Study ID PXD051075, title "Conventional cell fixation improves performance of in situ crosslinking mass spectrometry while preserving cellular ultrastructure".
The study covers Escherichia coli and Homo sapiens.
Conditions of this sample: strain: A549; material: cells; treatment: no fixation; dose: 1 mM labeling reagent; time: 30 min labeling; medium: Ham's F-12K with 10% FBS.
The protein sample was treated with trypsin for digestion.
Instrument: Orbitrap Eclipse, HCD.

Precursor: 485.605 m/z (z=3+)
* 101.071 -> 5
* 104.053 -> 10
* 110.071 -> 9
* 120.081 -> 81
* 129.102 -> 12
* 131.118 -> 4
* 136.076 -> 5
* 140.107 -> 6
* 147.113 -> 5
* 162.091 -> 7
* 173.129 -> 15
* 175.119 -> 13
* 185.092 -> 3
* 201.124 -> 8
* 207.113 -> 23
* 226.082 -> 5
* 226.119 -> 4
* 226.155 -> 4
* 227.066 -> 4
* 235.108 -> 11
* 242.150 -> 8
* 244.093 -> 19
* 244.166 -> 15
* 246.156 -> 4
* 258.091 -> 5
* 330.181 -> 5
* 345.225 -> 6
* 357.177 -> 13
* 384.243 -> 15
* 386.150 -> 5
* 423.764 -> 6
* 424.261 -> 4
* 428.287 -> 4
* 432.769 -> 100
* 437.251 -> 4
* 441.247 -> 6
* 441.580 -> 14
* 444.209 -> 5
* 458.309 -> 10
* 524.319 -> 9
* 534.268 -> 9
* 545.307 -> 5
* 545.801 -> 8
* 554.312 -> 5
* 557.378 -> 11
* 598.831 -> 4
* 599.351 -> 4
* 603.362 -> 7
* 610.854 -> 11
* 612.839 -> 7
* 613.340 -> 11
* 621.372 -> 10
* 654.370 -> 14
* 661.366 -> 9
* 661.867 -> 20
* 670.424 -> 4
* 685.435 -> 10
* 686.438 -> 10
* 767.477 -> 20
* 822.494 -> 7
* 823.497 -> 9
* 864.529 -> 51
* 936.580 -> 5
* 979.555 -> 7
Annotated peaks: imm(Q) at 101.071; imm(F) at 120.081; y1-H2O at 129.102; y1 at 147.113; int(SL-CO) at 173.129; int(SL) at 201.124; a2 at 207.113; y2-H2O at 226.155; b2 at 235.108; int(LQ) at 242.150; int(QD) at 244.093; y2 at 244.166; b3-H2O at 330.181; int(LQD) at 357.177; y6++ at 384.243; y3 at 428.287; y7++ at 432.769; int(PPNK) at 437.251; int(SLQD) at 444.209; int(PNKK[Propionyl]) at 524.319; y9-H2O++ at 545.307; y9-NH3++ at 545.801; y9++ at 554.312; y10++ at 610.854; int(PPNKK[Propionyl]) at 621.372; y11++ at 654.370; y5 at 670.424; y6 at 767.477; y7 at 864.529; y8 at 979.555
Top candidate: FSLQDPPNKK[Propionyl]PK
Confidence: highly likely
Modified residues: propionylation on K10; Explained intensity: 66%; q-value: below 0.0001; Protein match: UDP-glucose 6-dehydrogenase (UGDH, O60701); Location: 482-493; Protein's organism: Homo sapiens; Order not shown by the fragments: N8-K9